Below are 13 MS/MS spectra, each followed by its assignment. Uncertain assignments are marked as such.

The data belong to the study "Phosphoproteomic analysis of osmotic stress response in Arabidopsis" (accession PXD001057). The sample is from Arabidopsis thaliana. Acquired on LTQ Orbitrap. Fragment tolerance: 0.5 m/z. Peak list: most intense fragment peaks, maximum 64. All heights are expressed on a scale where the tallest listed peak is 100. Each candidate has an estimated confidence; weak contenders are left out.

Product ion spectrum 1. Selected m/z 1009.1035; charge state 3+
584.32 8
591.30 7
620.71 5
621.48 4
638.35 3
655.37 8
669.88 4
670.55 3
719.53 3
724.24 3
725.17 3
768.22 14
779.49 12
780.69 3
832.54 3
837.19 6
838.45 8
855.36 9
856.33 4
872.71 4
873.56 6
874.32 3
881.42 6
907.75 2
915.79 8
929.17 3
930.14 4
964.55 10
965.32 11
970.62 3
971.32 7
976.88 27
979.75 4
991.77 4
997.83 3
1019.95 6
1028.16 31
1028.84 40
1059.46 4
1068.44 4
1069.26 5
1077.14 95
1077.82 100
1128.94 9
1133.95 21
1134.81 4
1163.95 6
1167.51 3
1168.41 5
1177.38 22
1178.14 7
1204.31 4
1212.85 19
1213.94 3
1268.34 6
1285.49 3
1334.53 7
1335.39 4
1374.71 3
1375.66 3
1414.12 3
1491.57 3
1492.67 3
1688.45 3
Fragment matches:
779.49 y6
768.22 y14 2+
1028.84 y18 2+
1077.14 y19 2+ +P
1133.95 y20 2+ +L
1177.38 y21 2+ +S
1212.85 y22 2+ +A
873.56 b9
970.62 b10 +P
1491.57 b14
915.79 y17-H3PO4 2+
855.36 b9-H2O
1167.51 b12-H3PO4
964.55 y8 or y17 2+
976.88 parent-H3PO4 3+
780.69 y6 isotope
1492.67 b14 isotope
Proposed peptide: EASANEASLPQS(+79.97)PEPVSASEANPS(+79.97)PSRR
Match probability: 50%
Other contenders: EASANEASLPQS(+79.97)PEPVS(+79.97)ASEANPSPSRR [20%]; EASANEASLPQS(+79.97)PEPVSAS(+79.97)EANPSPSRR [15%]; EASANEASLPQS(+79.97)PEPVSASEANPSPS(+79.97)RR [15%]
The site of the modification is ambiguous.
Organism: Arabidopsis thaliana
Measured neutral mass: 3024.289 Da

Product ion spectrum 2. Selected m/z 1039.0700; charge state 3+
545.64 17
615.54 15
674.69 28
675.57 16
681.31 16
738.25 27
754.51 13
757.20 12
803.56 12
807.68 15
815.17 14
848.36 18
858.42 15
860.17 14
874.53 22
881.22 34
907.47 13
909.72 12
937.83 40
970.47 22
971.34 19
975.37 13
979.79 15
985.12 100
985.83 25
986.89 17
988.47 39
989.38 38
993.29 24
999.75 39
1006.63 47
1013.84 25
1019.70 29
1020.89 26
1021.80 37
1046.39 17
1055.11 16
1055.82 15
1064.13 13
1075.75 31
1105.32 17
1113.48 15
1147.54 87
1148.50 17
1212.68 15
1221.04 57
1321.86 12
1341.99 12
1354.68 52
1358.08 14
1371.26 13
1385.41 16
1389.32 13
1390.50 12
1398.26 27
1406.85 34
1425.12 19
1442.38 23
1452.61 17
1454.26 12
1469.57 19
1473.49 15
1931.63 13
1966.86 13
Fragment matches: no assignments
Proposed peptide: unidentified
Measured neutral mass: 3114.188 Da

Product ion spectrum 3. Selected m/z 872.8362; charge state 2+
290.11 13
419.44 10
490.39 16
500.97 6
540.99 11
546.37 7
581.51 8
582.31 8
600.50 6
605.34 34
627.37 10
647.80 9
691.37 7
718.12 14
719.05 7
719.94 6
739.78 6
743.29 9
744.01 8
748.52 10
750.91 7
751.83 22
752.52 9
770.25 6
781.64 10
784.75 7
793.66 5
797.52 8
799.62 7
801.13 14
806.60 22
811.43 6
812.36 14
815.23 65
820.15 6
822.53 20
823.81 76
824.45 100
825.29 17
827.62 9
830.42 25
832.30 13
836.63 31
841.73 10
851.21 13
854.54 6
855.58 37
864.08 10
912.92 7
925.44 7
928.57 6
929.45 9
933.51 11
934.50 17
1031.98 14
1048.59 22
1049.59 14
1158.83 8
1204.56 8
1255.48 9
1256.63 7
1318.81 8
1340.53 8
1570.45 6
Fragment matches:
290.11 y2 +DR
419.44 y3 +E
490.39 y4 +A
605.34 y5 +D
832.30 y7 +NL
933.51 y8 +T
1048.59 y9 +D
1204.56 y11 +GV
1318.81 y12 +N
801.13 y14 2+ +S(+79.97)N(+0.98)
540.99 b5
812.36 b8 +GVD
1255.48 b12
1570.45 b15 +AED
751.83 y14-H3PO4 2+
815.23 b9-H3PO4
929.45 b10-H3PO4
823.81 parent-H3PO4 2+
864.08 parent-H2O 2+
1049.59 y9 isotope
1256.63 b12 isotope
Proposed peptide: SGS(+79.97)N(+0.98)NGVDTNLDAEDR
Match probability: 55%
Other contenders: S(+79.97)GSNN(+0.98)GVDTNLDAEDR [30%]; S(+79.97)GSN(+0.98)NGVDTNLDAEDR [10%]
The site of the modification is ambiguous.
Organism: Arabidopsis thaliana
Measured neutral mass: 1743.658 Da

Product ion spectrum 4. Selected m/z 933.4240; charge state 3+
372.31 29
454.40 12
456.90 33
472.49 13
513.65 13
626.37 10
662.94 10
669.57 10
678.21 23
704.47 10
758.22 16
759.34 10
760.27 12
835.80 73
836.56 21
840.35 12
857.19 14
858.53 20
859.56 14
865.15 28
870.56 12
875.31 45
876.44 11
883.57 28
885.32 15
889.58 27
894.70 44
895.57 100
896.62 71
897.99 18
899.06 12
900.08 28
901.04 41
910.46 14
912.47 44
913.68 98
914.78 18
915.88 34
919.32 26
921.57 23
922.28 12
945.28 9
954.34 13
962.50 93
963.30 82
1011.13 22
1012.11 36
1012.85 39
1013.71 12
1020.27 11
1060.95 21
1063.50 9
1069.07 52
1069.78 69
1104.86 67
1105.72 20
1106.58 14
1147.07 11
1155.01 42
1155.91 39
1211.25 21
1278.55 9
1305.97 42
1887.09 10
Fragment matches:
372.31 y3 +PKK
912.47 y8
456.90 y8 2+
513.65 y9 2+ +L
678.21 y12 2+ +AEE
835.80 y15 2+ +PSM
919.32 y16 2+ +S(+79.97)
1012.11 y18 2+ +VS
1069.07 y19 2+ +N
1104.86 y20 2+ +A
1155.01 y21 2+ +T
1305.97 y24 2+ +GDE
900.08 y25 3+ +S
875.31 b9
454.40 y4-NH3
913.68 y17-H3PO4 2+
1020.27 y19-H3PO4 2+
858.53 b9-NH3
945.28 b10-NH3
758.22 b15 2+ or b8-H2O
962.50 b10 or y17 2+
901.04 parent-H3PO4 3+
859.56 b9-NH3 isotope
876.44 b9 isotope
Proposed peptide: TSGDETANVSS(+79.97)PSMAEELPEQSVPKK
Match probability: 80%
Other contenders: TSGDETANVS(+79.97)SPSMAEELPEQSVPKK [20%]
The site of the modification is ambiguous.
Organism: Arabidopsis thaliana
Measured neutral mass: 2797.250 Da

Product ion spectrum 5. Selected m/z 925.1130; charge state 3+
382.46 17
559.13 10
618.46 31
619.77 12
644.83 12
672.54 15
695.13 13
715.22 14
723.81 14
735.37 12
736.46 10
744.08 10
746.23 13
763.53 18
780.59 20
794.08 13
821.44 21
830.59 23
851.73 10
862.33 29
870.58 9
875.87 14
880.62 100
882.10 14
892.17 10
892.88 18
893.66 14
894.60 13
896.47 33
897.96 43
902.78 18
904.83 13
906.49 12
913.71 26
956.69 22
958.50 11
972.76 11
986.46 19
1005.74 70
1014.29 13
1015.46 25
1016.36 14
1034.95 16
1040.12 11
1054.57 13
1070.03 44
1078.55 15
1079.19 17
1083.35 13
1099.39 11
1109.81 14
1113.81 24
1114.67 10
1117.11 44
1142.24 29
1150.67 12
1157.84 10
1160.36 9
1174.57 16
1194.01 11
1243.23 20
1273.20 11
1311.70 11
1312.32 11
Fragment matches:
618.46 y5
746.23 y6 +Q
958.50 y8 +LV
1015.46 y9 +G
830.59 y16 2+
986.46 b8
744.08 b13 2+
1078.55 b20 2+
1311.70 b11-NH3
763.53 b14-H2O 2+
1005.74 b19-H2O 2+
695.13 y13 2+ or b13-H3PO4 2+
723.81 y14 2+ or b14-H3PO4 2+
892.88 parent-H3PO4 3+
1016.36 y9 isotope
Proposed peptide: RAFSES(+79.97)DIQTLGTGNTGLVQSQLDR
Match probability: 30%
Other contenders: RAFS(+79.97)ESDIQTLGTGNTGLVQSQLDR [25%]; RAFSESDIQTLGT(+79.97)GNTGLVQSQLDR [20%]; RAFSESDIQT(+79.97)LGTGNTGLVQSQLDR [20%]
The site of the modification is ambiguous.
Measured neutral mass: 2772.317 Da

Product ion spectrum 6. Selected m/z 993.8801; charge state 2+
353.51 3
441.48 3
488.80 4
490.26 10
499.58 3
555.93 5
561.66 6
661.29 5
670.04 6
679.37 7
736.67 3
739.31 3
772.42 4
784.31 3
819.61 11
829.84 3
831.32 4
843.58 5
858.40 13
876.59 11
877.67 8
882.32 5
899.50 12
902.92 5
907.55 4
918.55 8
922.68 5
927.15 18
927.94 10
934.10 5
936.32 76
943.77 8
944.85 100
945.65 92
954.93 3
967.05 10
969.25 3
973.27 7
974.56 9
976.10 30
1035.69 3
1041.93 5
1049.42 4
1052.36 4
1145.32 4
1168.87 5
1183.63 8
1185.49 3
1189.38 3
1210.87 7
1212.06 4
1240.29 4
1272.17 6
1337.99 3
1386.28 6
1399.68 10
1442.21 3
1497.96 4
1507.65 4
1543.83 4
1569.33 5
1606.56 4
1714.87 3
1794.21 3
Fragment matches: no assignments
Proposed peptide: no confident match
Measured neutral mass: 1985.746 Da

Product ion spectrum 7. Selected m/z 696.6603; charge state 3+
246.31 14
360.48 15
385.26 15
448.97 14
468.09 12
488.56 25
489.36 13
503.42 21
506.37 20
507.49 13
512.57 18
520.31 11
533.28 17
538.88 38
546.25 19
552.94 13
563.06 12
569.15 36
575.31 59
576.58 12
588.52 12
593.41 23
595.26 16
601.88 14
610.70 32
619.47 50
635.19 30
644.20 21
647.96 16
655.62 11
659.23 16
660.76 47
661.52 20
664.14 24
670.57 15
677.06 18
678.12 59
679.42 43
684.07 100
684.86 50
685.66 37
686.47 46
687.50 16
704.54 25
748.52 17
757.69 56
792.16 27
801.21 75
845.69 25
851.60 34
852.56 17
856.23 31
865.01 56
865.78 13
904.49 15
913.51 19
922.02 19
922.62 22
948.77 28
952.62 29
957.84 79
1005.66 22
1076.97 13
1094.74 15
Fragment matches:
246.31 y2 +AR
360.48 y3 +N
488.56 y4 +Q
575.31 y5 +S
704.54 y6 +E
851.60 y7 +F
952.62 y8 +T
512.57 y9 2+ +A
1094.74 y10 +A
678.12 y18 3+
569.15 b11 2+
619.47 b12 2+ +T
757.69 b14 2+ +FE
801.21 b15 2+ +S
865.01 b16 2+ +Q
922.02 b17 2+ +N
957.84 b18 2+ +A
1005.66 y9-H2O
845.69 y16-H2O 2+
679.42 b6-NH3
448.97 b9-H3PO4 2+
644.20 b13-H3PO4 2+
684.07 b13-H2O 2+
748.52 b14-H2O 2+
792.16 b15-H2O 2+
856.23 b16-H2O 2+
948.77 b18-H2O 2+
664.14 parent-H3PO4 3+
852.56 y7 isotope
Proposed peptide: GRS(+79.97)PAFNALAATFESQNAR
Match probability: 85%
Other contenders: GRSPAFNALAAT(+79.97)FESQNAR [15%]
The site of the modification is ambiguous.
Molecular formula: C86H135N28O31P
Monoisotopic mass: 2086.9586 Da
Matched intensity: 59%
Cleavages seen: 11 of 18
Organism: Arabidopsis thaliana
Measured neutral mass: 2086.959 Da

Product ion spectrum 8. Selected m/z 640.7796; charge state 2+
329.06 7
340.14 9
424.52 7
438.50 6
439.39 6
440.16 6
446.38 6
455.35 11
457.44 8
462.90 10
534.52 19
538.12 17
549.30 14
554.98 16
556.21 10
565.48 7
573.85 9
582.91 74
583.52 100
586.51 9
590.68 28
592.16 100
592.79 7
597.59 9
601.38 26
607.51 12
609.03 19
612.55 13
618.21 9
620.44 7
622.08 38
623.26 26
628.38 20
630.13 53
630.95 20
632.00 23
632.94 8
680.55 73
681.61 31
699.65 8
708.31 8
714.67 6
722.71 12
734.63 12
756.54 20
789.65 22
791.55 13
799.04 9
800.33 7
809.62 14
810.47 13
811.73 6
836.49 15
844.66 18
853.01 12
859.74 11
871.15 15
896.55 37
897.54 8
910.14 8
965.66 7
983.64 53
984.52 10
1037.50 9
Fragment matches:
583.52 y5
680.55 y6 +P
809.62 y7 +E
896.55 y8 +S
983.64 y9 +S
597.59 y11 2+ +PI
601.38 b6
565.48 y5-H2O
791.55 y7-H2O
965.66 y9-H2O
592.16 parent-H3PO4 2+
632.00 parent-H2O 2+
681.61 y6 isotope
897.54 y8 isotope
984.52 y9 isotope
Proposed peptide: SPISSEPSS(+79.97)PGR
Match probability: 80%
Other contenders: SPISSEPS(+79.97)SPGR [15%]
The site of the modification is ambiguous.
Measured neutral mass: 1279.545 Da

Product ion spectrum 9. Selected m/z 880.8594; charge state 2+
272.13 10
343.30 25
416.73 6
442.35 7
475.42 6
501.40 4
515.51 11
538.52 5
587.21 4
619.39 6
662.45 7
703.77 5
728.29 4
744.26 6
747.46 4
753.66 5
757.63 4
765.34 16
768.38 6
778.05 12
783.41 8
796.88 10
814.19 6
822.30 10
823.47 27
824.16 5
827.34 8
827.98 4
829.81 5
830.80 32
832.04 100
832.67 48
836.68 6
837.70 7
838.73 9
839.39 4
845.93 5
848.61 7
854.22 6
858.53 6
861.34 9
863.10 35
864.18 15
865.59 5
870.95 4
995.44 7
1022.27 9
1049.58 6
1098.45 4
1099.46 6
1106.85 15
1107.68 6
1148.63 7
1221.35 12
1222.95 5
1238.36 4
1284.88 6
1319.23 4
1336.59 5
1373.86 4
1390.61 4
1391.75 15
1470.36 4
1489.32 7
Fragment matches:
272.13 y2 +PR
343.30 y3 +A
515.51 y5 +TA
662.45 y6 +F
1049.58 y10
1106.85 y11 +G
1221.35 y12 +N(+0.98)
1336.59 y13 +D
1099.46 b11
442.35 b5-H3PO4
728.29 b8-H3PO4
1148.63 b12-H3PO4
1391.75 b15-H3PO4
1390.61 a14
832.04 parent-H3PO4 2+
1107.68 y11 isotope
Proposed peptide: AS(+79.97)VSDN(+0.98)GNASDFTAAPR
Match probability: 60%
Other contenders: ASVS(+79.97)DN(+0.98)GNASDFTAAPR [35%]
The site of the modification is ambiguous.
Organism: Arabidopsis thaliana
Measured neutral mass: 1759.704 Da

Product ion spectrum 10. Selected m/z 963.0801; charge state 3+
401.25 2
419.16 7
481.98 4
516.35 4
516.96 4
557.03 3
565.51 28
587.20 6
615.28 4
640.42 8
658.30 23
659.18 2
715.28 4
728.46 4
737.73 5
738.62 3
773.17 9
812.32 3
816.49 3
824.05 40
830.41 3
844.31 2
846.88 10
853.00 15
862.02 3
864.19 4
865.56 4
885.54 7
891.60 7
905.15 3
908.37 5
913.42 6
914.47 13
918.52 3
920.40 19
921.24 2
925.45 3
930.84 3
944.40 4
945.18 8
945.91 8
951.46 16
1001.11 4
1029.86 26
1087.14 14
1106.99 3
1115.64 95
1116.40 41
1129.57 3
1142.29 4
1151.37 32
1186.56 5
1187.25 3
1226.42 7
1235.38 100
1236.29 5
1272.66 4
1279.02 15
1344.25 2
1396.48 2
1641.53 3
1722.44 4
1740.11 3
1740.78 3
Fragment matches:
865.56 y7
1129.57 y9 +PS(+79.97)
565.51 y9 2+
773.17 y14 2+
1001.11 y19 2+
1029.86 y20 2+ +G
1087.14 y21 2+ +D
1115.64 y22 2+ +G
1151.37 y23 2+ +A
1235.38 y25 2+ +PA
824.05 y25 3+
1279.02 y26 2+ +S
853.00 y26 3+
920.40 y28 3+ +SD
419.16 b4
587.20 b6 +PA
658.30 b7 +A
715.28 b8 +G
944.40 b11 +DGG
1272.66 b14 +EQA
846.88 y26-H2O 3+
401.25 b4-H2O
640.42 b7-H2O
812.32 b9-H2O
1740.78 b20-H2O
659.18 b7 isotope
Proposed peptide: (+42.01)-SSDSPAAGDGGEQAAAGTSVPS(+79.97)PSYDKQK
Match probability: 55%
Other contenders: (+42.01)-SSDSPAAGDGGEQAAAGTSVPSPSY(+79.97)DKQK [35%]; (+42.01)-SSDSPAAGDGGEQAAAGTSVPSPS(+79.97)YDKQK [5%]
The site of the modification is ambiguous.
Organism: Arabidopsis thaliana
Measured neutral mass: 2886.218 Da

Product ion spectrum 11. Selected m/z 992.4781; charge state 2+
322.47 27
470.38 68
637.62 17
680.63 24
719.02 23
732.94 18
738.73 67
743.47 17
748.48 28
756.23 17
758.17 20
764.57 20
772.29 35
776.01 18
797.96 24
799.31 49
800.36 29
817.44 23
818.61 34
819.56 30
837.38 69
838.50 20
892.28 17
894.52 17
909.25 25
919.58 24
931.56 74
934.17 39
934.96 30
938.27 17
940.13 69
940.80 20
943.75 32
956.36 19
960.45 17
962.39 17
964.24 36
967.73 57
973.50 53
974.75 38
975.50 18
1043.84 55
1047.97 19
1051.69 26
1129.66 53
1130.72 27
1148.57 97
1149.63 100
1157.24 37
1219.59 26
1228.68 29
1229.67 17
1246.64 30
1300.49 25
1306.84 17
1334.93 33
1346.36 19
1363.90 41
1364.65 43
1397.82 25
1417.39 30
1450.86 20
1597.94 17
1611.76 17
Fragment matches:
470.38 y4
837.38 y7 +VST(+79.97)
1051.69 y9 +TL
1148.57 y10 +P
1219.59 y11 +A
1306.84 y12 +S
1363.90 y13 +G
1450.86 y14 +S
1597.94 y15 +F
799.31 y15 2+
1246.64 b13
1611.76 b16 +ST(+79.97)P
748.48 b8-NH3
1129.66 b12-H2O
1228.68 b13-H2O
943.75 parent-H3PO4 2+
838.50 y7 isotope
1130.72 b12-H2O isotope
Proposed peptide: N(+0.98)ALSFSGSAPTLVST(+79.97)PTPR
Match probability: 50%
Other contenders: N(+0.98)ALSFSGSAPTLVS(+79.97)TPTPR [45%]
The site of the modification is ambiguous.
Organism: Arabidopsis thaliana
Measured neutral mass: 1982.942 Da

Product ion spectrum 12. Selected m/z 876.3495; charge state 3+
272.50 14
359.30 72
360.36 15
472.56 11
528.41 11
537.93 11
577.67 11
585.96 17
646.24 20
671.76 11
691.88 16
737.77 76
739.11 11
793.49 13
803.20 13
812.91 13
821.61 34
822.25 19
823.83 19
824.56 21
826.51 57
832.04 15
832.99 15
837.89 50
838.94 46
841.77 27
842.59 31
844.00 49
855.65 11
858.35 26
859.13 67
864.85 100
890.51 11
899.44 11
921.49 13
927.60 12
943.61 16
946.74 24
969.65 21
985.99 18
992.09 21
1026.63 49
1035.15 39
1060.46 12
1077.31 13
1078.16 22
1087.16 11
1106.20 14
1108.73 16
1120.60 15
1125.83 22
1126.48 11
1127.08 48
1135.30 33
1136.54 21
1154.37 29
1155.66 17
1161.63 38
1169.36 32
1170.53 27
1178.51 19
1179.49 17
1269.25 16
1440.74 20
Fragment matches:
272.50 y2 +PR
359.30 y3 +S
472.56 y4 +L
737.77 y14 2+
858.35 y17 2+ +GGQ
1106.20 y21 2+
969.65 b9
1154.37 b11 +GQ
1440.74 b14 +N(+0.98)GN
1035.15 b20 2+
1135.30 b22 2+ +SL
985.99 b20-H3PO4 2+
927.60 b18 2+ or y9-H2O
844.00 parent-H3PO4 3+
360.36 y3 isotope
Proposed peptide: (+42.01)-GDSDRDS(+79.97)GGGQN(+0.98)GNNQNGQSSLSPR
Match probability: 40%
Other contenders: (+42.01)-GDSDRDS(+79.97)GGGQNGNNQN(+0.98)GQSSLSPR [20%]; (+42.01)-GDSDRDSGGGQNGNNQN(+0.98)GQS(+79.97)SLSPR [15%]; (+42.01)-GDS(+79.97)DRDSGGGQNGNNQN(+0.98)GQSSLSPR [15%]
The site of the modification is ambiguous.
Organism: Arabidopsis thaliana
Measured neutral mass: 2626.027 Da

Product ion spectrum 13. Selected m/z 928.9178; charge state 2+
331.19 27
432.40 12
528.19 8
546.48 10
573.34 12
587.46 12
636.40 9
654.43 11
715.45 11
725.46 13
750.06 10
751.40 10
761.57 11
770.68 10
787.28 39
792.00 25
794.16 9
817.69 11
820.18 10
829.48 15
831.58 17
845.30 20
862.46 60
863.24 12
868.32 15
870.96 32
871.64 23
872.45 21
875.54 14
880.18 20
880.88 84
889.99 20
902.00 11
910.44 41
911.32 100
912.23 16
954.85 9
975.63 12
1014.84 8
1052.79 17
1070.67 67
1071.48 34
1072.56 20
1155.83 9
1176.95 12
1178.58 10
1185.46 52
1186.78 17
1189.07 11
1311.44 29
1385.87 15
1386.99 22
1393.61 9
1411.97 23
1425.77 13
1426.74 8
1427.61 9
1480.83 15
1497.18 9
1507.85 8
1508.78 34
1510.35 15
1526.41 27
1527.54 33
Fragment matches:
331.19 y3 +PSK
432.40 y4 +T
1070.67 y10
1185.46 y11 +N(+0.98)
573.34 b6
787.28 b8 +VN(+0.98)
1311.44 b13
1526.41 b15 +NT
528.19 y5-H2O
654.43 b7-H2O
880.18 parent-H3PO4 2+
1071.48 y10 isotope
Proposed peptide: TVAAETVN(+0.98)GSS(+79.97)NVNTPSK
Match probability: 85%
Molecular formula: C72H122N21O34P
Monoisotopic mass: 1855.8201 Da
Matched intensity: 26%
Cleavages seen: 6 of 17
Measured neutral mass: 1855.821 Da